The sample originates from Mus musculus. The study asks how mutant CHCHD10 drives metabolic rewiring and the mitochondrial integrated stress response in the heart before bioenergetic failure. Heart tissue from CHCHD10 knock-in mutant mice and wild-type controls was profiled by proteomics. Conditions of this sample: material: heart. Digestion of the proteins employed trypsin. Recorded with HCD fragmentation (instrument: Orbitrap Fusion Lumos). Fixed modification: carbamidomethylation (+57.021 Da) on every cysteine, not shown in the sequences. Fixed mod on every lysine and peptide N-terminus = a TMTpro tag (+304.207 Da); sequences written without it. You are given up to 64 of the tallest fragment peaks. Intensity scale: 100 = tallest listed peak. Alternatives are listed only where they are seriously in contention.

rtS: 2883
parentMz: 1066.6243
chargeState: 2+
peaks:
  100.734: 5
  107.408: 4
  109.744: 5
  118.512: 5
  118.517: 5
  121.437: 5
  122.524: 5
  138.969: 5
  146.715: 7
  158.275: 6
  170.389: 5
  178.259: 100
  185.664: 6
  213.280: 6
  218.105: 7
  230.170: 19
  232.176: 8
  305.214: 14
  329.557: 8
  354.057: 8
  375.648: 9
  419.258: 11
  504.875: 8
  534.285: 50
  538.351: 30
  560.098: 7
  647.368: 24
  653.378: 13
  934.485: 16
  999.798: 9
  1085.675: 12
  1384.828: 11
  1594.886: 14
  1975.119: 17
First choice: NDITGELKDSK [0.99]
Molecular formula: C74[13C]21H161N17[15N]6O30 | Error: +1.6 ppm | Intensity explained: 42% | Backbone bonds with an ion: 8 of 10 | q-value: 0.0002 | Precursor neutral mass: 2131.234 Da
Annotation:
305.214  tag ion
419.258  b1
534.285  b2
538.351  y2
647.368  b3
653.378  y3
934.485  b6
1085.675  y4
1384.828  y7
1594.886  b9